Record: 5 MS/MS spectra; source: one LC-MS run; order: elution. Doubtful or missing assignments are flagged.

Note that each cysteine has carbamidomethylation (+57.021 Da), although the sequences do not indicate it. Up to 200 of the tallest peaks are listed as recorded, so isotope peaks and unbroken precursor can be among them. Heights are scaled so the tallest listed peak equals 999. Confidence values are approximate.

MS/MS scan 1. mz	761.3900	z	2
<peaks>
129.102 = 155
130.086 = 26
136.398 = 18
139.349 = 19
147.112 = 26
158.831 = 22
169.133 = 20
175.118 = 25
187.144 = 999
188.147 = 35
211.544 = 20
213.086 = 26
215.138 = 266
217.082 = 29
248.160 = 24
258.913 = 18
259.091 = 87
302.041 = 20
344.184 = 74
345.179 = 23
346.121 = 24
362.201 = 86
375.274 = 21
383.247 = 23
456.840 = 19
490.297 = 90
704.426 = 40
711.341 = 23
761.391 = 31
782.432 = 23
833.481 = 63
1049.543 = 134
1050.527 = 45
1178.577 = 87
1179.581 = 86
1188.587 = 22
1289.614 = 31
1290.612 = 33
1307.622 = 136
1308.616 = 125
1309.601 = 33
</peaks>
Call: TIEESEETLKNTK - 90%
Backbone bonds with an ion: 8 of 12; Species: Homo sapiens; Order not shown by the fragments: T1-I2, S5-E7, T8-L9
Fragment annotation: 129.10: y1-H2O, 130.09: y1-NH3, 147.11: y1, 187.14: a2, 188.15: a2 13C, 215.14: b2, 217.08: int(ES), 248.16: y2, 259.09: int(EE), 344.18: b3, 345.18: y3-NH3, 346.12: int(EES), 362.20: y3, 490.30: y4, 704.43: y6, 1049.54: y9, 1178.58: y10, 1179.58: y10 13C, 1289.61: y11-H2O, 1290.61: y11-NH3, 1307.62: y11, 1308.62: y11 13C

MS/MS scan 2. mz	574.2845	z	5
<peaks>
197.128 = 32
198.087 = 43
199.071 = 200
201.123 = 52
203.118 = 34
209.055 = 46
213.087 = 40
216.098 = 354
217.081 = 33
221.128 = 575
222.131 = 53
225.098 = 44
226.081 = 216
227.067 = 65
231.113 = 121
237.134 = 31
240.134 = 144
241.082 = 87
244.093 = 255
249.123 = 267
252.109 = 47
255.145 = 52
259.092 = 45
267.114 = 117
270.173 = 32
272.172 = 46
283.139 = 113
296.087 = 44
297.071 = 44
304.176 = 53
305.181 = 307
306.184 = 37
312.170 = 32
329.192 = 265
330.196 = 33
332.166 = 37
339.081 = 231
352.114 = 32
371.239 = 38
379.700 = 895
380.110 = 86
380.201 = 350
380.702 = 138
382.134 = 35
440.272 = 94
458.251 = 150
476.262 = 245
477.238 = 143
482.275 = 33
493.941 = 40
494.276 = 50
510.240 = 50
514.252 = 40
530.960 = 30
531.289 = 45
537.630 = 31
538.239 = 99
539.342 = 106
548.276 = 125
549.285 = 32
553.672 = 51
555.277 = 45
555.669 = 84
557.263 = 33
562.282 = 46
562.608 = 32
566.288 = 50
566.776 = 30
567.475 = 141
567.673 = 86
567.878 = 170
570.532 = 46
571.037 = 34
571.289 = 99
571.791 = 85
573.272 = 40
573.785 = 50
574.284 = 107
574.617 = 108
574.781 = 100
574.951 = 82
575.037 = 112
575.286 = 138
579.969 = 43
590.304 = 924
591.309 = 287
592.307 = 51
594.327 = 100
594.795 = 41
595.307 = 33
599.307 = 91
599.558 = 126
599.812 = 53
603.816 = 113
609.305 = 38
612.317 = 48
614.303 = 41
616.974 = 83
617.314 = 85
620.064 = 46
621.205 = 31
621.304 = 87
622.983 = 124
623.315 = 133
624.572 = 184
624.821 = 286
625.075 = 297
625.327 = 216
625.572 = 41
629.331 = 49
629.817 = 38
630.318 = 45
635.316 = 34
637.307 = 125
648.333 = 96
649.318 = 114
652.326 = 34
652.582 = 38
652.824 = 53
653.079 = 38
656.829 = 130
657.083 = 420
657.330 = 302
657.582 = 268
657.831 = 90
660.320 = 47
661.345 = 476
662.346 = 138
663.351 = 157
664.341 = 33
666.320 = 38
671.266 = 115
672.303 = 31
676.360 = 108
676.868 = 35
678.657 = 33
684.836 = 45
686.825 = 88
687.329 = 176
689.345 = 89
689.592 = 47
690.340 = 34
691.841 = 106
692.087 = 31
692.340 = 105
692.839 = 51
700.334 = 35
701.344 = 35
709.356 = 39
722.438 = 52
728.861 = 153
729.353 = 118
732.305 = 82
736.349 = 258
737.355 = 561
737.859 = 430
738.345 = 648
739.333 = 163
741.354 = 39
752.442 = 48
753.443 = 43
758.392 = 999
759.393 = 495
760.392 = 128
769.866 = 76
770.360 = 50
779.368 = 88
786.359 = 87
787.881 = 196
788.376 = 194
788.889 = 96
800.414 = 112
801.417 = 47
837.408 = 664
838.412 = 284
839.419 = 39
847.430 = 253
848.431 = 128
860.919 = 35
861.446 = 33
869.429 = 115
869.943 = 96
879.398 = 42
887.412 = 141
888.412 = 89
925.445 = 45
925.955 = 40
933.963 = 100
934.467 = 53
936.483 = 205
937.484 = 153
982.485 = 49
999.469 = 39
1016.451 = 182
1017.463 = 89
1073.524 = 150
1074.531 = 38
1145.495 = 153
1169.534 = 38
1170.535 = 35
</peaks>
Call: NEETLREEEEEKKQLSHPANFGPR - 90%
Backbone bonds with an ion: 13 of 23; Species: Homo sapiens; Order not shown by the fragments: N1-E2, E3-E8, Q14-L15, S16-H17, P23-R24
Fragment annotation: 216.10: a2, 226.08: b2-H2O, 227.07: b2-NH3, 244.09: b2, 255.15: y2-NH3, 272.17: y2, 283.14: int(PAN), 312.17: y3-NH3, 329.19: y3, 330.20: y3 13C, 371.24: int(TLR), 379.70: y7²⁺, 380.20: y7²⁺ 13C, 380.70: y7²⁺ 13C2, 458.25: y4-H2O, 476.26: y4, 493.94: y13³⁺, 494.28: y13³⁺ 13C, 574.28: parent⁵⁺, 579.97: y15³⁺, 590.30: y5, 591.31: y5 13C, 592.31: y5 13C2, 612.32: y11²⁺, 622.98: y16³⁺, 623.32: y16³⁺ 13C, 661.35: y6, 662.35: y6 13C, 676.36: y12²⁺, 676.87: y12²⁺ 13C, 736.35: b18³⁺, 758.39: y7, 759.39: y7 13C, 760.39: y7 13C2, 933.96: y16²⁺, 934.47: y16²⁺ 13C, 982.49: y9

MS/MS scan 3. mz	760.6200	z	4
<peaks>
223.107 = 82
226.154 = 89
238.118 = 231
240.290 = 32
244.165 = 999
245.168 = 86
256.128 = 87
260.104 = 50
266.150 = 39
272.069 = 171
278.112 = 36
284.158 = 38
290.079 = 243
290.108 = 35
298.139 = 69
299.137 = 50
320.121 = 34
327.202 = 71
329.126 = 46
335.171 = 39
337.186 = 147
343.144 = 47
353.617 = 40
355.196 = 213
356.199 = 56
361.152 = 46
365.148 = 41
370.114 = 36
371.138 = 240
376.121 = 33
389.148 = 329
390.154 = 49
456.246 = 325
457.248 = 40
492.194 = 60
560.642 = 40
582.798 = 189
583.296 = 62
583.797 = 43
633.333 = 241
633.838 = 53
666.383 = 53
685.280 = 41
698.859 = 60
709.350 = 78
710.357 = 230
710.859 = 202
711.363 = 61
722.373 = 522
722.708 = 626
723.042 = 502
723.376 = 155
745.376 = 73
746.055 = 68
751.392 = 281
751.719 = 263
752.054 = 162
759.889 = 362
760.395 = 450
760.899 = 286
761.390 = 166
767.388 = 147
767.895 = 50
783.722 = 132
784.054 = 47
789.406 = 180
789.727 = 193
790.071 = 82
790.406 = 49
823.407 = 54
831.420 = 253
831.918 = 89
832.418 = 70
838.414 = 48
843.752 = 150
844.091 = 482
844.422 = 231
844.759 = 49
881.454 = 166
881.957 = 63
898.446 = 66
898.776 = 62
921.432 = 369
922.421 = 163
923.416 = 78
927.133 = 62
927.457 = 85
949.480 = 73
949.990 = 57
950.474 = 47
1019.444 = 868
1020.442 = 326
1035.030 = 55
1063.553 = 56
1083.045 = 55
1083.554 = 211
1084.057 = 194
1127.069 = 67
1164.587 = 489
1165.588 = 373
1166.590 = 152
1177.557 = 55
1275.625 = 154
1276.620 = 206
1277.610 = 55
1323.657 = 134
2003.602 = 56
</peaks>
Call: AGMSYYNSPGLHVQHMGTSHGITRPSPR as its M+1 isotope - 80%; alternatively AGMSYYNSPGLHVQ(+0.98)HMGTSHGITRPSPR - 10%
Species: Homo sapiens
Fragment annotation under the best match: 260.10: b3, 299.14: int(NSP), 329.13: b4-H2O, 355.20: int(SPGL), 356.20: int(SPGL) 13C, 365.15: int(YNS), 492.19: b5-H2O, 633.33: y12²⁺, 633.84: y12²⁺ 13C, 698.86: y13²⁺, 722.37: y20³⁺, 722.71: y20³⁺ 13C, 723.04: y20³⁺ 13C2, 723.38: y20³⁺ 13C3, 751.39: y21³⁺, 767.39: y14²⁺, 767.90: y14²⁺ 13C, 789.41: y22³⁺, 831.42: y15²⁺, 831.92: y15²⁺ 13C, 832.42: y15²⁺ 13C2, 843.75: y23³⁺, 844.09: y23³⁺ 13C, 844.42: y23³⁺ 13C2, 844.76: y23³⁺ 13C3, 927.13: y25³⁺, 949.48: y17²⁺, 949.99: y17²⁺ 13C, 1083.05: y20²⁺, 1083.55: y20²⁺ 13C, 1084.06: y20²⁺ 13C2

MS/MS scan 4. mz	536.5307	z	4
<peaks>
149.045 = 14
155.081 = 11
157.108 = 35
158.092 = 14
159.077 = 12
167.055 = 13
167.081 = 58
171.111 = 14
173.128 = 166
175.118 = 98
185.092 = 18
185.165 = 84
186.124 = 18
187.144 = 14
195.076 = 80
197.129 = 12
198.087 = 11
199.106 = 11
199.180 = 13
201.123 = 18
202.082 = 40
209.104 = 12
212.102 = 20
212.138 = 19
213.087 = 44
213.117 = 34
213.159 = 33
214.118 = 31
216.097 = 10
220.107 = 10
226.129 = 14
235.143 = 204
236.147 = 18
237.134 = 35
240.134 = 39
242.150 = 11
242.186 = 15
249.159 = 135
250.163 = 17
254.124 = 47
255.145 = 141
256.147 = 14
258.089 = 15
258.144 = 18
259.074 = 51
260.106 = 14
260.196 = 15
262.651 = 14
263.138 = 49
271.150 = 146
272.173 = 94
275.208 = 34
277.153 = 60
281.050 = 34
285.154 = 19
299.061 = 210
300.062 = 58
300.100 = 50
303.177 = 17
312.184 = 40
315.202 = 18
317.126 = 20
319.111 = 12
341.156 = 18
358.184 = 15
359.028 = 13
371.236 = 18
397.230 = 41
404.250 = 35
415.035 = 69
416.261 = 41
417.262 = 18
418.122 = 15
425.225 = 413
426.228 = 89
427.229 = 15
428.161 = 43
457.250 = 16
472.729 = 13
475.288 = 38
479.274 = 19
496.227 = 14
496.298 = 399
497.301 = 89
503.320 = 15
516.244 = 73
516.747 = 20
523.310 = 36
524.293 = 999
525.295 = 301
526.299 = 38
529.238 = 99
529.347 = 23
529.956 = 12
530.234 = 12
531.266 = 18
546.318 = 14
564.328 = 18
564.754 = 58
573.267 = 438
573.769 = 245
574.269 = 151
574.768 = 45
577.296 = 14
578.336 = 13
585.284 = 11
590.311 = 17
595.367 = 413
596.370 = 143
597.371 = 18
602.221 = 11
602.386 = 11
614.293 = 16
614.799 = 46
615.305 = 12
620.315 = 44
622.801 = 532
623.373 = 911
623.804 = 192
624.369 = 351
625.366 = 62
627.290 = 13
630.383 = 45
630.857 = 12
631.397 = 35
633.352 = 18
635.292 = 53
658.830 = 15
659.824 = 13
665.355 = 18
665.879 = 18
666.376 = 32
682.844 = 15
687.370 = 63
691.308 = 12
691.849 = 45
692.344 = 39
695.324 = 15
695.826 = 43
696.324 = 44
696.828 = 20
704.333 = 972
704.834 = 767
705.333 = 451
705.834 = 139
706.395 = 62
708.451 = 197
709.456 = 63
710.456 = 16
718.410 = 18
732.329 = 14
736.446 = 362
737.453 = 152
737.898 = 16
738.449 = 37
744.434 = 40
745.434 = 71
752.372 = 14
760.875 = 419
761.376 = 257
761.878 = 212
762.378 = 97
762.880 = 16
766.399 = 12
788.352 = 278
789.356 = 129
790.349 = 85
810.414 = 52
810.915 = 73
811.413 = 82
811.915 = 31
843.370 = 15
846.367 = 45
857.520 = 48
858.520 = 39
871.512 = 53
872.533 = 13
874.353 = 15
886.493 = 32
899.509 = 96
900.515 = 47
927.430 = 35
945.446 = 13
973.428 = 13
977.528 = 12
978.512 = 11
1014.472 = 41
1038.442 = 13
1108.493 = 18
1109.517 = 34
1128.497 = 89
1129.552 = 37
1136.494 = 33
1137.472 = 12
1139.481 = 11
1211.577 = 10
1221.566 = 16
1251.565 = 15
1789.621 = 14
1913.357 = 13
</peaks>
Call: RNPGVVIYVNSRPCCVPR - 99%
Backbone bonds with an ion: 15 of 17; Species: Homo sapiens; Order not shown by the fragments: R1-N2, P3-G4
Fragment annotation: 155.08: int(PG), 157.11: y1-H2O, 158.09: y1-NH3, 175.12: y1, 185.17: int(VI-CO), 186.12: y3²⁺, 197.13: int(VP), 202.08: int(NS), 212.10: int(NP), 213.12: b4²⁺, 213.16: int(VI), 214.12: int(VN), 235.14: int(YV-CO), 236.15: int(YV-CO) 13C, 249.16: int(IY-CO), 250.16: int(IY-CO) 13C, 254.12: b2-NH3, 255.15: y2-NH3, 256.15: y2-NH3 13C, 258.09: int(PC), 260.11: int(CV), 262.65: b5²⁺, 263.14: int(YV), 271.15: b2, 272.17: y2, 277.15: int(IY), 303.18: b6-H2O²⁺, 312.18: b6²⁺, 358.18: int(NSR), 371.24: y3, 397.23: a4, 418.12: int(PCC), 425.23: b4, 426.23: b4 13C, 427.23: b4 13C2, 457.25: int(VNSR), 472.73: y7²⁺, 475.29: int(VVIY), 496.30: a5, 497.30: a5 13C, 516.24: y8²⁺, 516.75: y8²⁺ 13C, 524.29: b5, 525.30: b5 13C, 526.30: b5 13C2, 531.27: y4, 564.75: y9-NH3²⁺, 573.27: y9²⁺, 573.77: y9²⁺ 13C, 574.27: y9²⁺ 13C2, 574.77: y9²⁺ 13C3, 614.29: y10-NH3²⁺, 622.80: y10²⁺, 691.31: y5, 695.32: y11-H2O²⁺, 695.83: y11-NH3²⁺, 696.32: y11-NH3²⁺ 13C, 696.83: y11-NH3²⁺ 13C2, 704.33: y11²⁺, 704.83: y11²⁺ 13C, 705.33: y11²⁺ 13C2, 705.83: y11²⁺ 13C3, 708.45: a7, 709.46: a7 13C, 710.46: a7 13C2, 736.45: b7, 737.45: b7 13C, 760.88: y12²⁺, 761.38: y12²⁺ 13C, 761.88: y12²⁺ 13C2, 762.38: y12²⁺ 13C3, 788.35: y6, 789.36: y6 13C, 810.41: y13²⁺, 810.92: y13²⁺ 13C, 811.41: y13²⁺ 13C2, 811.92: y13²⁺ 13C3, 871.51: a8, 899.51: b8, 900.52: b8 13C, 927.43: y7-NH3, 1128.50: y9-NH3

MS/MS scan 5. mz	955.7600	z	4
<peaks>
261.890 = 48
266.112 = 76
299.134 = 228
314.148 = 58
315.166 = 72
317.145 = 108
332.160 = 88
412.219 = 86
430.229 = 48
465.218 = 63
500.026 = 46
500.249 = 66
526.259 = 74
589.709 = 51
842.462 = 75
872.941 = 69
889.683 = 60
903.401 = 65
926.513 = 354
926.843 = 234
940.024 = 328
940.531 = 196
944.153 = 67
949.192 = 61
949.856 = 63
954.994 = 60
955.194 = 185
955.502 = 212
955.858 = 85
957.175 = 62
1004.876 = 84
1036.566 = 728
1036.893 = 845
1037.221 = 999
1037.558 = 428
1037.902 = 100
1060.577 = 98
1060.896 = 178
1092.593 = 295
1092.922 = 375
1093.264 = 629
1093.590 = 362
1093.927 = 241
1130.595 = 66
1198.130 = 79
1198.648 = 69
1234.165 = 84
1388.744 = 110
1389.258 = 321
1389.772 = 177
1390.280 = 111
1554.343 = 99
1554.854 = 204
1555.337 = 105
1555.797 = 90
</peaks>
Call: TQSLNPAPFSPLTAQQMKPEKPSTLQRPQETVIR as its M+1 isotope - 55%
Fragment annotation: 299.13: b3-H2O, 314.15: int(PFS-H2O), 315.17: int(SLN), 317.15: b3, 332.16: int(PFS), 412.22: b4-H2O, 430.23: b4, 500.25: int(PAPFS), 526.26: b5-H2O, 842.46: y7, 940.02: y16²⁺, 940.53: y16²⁺ 13C, 1036.57: y27³⁺, 1036.89: y27³⁺ 13C, 1037.22: y27³⁺ 13C2, 1037.56: y27³⁺ 13C3, 1060.58: y18-H2O²⁺, 1092.59: y29³⁺, 1092.92: y29³⁺ 13C, 1093.26: y29³⁺ 13C2, 1093.59: y29³⁺ 13C3, 1130.60: y30³⁺, 1388.74: y24²⁺, 1554.34: y27²⁺, 1554.85: y27²⁺ 13C

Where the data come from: The specimen is from Homo sapiens. Cleavage enzyme: trypsin. How were the ions fragmented? By HCD.